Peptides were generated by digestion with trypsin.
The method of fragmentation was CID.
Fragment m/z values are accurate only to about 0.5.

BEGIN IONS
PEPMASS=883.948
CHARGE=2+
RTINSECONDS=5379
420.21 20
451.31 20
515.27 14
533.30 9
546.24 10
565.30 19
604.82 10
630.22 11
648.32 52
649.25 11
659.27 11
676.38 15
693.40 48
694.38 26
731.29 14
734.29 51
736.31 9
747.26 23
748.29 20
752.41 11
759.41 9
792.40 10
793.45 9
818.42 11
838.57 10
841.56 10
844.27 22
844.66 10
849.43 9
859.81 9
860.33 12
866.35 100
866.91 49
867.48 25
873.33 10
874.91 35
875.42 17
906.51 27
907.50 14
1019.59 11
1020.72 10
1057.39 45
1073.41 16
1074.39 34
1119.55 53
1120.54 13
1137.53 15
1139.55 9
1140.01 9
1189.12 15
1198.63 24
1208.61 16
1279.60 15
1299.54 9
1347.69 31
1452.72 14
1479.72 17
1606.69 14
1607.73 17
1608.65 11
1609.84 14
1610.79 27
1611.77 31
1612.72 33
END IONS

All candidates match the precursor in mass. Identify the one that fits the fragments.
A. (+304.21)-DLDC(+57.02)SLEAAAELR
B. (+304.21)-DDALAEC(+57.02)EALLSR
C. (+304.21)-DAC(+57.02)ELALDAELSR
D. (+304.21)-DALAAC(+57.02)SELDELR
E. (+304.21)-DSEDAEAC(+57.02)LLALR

The answer is A, (+304.21)-DLDC(+57.02)SLEAAAELR. Matching b and y ions: 11 for A, 4 for B, 3 for C, 5 for D and 3 for E.

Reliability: 0.99
Annotation:
759.41: y7
1119.55: y10
1347.69: y12
420.21: b1
533.30: b2
648.32: b3
1137.53: b7
1208.61: b8
1279.60: b9
1479.72: b11
515.27: b2-H2O
630.22: y6 or b3-H2O
874.91: parent-H2O²⁺
649.25: b3 13C
1120.54: y10 13C